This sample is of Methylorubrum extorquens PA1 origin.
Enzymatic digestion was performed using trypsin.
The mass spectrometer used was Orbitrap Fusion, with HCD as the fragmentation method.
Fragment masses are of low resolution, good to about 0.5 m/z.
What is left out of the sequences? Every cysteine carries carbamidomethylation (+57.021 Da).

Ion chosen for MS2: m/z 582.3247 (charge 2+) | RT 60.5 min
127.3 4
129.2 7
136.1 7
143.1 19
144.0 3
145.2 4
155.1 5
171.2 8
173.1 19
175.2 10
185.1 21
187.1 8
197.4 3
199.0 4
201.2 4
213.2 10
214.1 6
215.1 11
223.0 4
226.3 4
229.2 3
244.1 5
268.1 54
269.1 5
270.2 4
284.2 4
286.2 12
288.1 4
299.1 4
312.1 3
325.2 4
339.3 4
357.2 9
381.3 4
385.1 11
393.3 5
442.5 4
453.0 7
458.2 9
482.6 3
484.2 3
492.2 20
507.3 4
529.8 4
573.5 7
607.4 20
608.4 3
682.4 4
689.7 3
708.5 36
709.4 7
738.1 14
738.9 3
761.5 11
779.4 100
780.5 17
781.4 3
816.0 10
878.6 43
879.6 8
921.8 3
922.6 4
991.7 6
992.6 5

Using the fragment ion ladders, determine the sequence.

The uncharged mass of the precursor at m/z 582.3247 (2+) is 1162.635 Da.

Series: y; read from: C-terminus; start: water plus a proton (19.018):
y1 175.2: +156.2 = R
y3 393.3: +218.1 = tentatively A + F, or A + M(+15.99), or M + S, order unknown
y4 492.2: +98.9 = V
y5 607.4: +115.2 = D
y6 708.5: +101.1 = T
y7 779.4: +70.9 = A
y8 878.6: +99.2 = V
y9 991.7: +113.1 = L/I
Delta (MH+ - last y): 171.9 = tentatively A + T, or D + G, order unknown

Start at 1.007 (a proton) and follow the b series from the N-terminus:
b2 173.1: +172.1 = tentatively A + T, or D + G, order unknown
b3 286.2: +113.1 = L/I
b4 385.1: +98.9 = V

That gives (172.1 Da)LVATDV(218.1 Da)R; these steps do not settle the rest. Leu and Ile weigh the same, so both are written L.

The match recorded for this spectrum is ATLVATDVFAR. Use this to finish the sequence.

AT accounts for the 172.1 gap (calc. 172.085).
FA accounts for the 218.1 gap (calc. 218.106).
Calculated mass 1162.635 Da; observed 1162.635 Da.

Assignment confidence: 0.99
Ion assignments:
* 779.4 = y7
* 268.1 = b3-H2O
* 878.6 = y8
* 708.5 = y6
* 492.2 = y4
* 607.4 = y5
* 173.1 = b2
* 780.5 = y7 isotope
* 286.2 = b3
* 761.5 = y7-H2O
* 385.1 = b4
* 175.2 = y1
* 357.2 = a4
* 879.6 = y8 isotope
* 709.4 = y6 isotope
* 991.7 = y9
* 155.1 = b2-H2O
* 992.6 = y9 isotope
* 393.3 = y3
* 145.2 = a2
* 229.2 = y2-NH3
* 608.4 = y5 isotope